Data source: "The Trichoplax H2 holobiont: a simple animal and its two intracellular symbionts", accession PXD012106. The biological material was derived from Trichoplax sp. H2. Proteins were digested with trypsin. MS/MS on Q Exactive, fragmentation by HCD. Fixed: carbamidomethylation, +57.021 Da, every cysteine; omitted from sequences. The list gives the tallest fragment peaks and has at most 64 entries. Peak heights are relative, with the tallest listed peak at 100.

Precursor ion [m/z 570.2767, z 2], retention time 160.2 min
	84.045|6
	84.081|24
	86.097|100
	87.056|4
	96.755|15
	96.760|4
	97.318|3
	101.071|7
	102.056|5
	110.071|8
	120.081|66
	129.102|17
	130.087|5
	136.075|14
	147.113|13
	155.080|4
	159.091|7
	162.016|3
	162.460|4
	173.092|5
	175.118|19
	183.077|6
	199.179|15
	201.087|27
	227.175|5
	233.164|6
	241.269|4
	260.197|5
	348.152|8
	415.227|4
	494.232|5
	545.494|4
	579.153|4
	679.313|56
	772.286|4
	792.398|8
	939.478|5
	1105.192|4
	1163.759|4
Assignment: EAFIGQGFDR
Reliability: 0.99
Theoretical neutral mass: 1138.5407 Da; Mass error: -1.6 ppm; Cleavages seen: 5 of 9; Measured neutral mass: 1138.539 Da; Order not shown by the fragments: E1-A2, G5-Q6, G7-D9
Peak assignments: [(84.045, "immonium E-H2O"), (86.097, "immonium L/I"), (101.071, "immonium Q"), (102.056, "a1"), (120.081, "immonium F"), (173.092, "a2"), (175.118, "y1"), (183.077, "b2-H2O"), (201.087, "b2"), (348.152, "b3"), (494.232, "y4"), (679.313, "y6"), (792.398, "y7"), (939.478, "y8")]